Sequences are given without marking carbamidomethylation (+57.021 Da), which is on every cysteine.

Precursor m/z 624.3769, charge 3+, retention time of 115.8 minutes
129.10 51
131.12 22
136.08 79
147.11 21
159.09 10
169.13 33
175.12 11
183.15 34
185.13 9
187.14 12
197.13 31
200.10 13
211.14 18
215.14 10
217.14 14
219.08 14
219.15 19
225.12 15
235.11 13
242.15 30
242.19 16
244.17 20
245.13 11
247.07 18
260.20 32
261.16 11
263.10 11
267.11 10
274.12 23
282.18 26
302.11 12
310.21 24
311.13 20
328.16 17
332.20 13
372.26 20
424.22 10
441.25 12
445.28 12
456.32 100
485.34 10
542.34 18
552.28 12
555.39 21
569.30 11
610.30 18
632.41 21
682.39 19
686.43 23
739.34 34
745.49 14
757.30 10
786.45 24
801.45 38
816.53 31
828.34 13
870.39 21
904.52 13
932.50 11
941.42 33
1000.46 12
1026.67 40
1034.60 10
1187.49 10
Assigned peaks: 147.11 (y1 +K); 244.17 (y2 +P); 372.26 (y3 +K); 485.34 (y4 +I); 632.41 (y5 +F); 745.49 (y6 +I); 816.53 (y7 +A); 1026.67 (y9 +PI); 242.15 (b2 +LQ); 441.25 (b4 +QA); 569.30 (b5 +Q); 682.39 (b6 +L); 129.10 (y1-H2O); 225.12 (b2-NH3); 424.22 (b4-NH3); 552.28 (b5-NH3); 282.18 (PIA internal); 328.16 (QQA internal); 332.20 (AIF internal); 445.28 (IAIF internal); 542.34 (PIAIF internal); 136.08 (imm. Y)
Proposed sequence: LQQAQLYPIAIFIKPK
Probability: 0.99
Could also be: none
Modified residues: none; Chemical formula: C91H147N21O21; Precursor mass error: +0.4 ppm; Matched intensity: 37%; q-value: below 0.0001

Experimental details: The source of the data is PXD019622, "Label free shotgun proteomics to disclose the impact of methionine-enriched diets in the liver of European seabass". The sample was sourced from Dicentrarchus labrax. Sample details: material: liver; time: 85 days of feeding. The peptides result from digestion with trypsin. The data come from Q Exactive.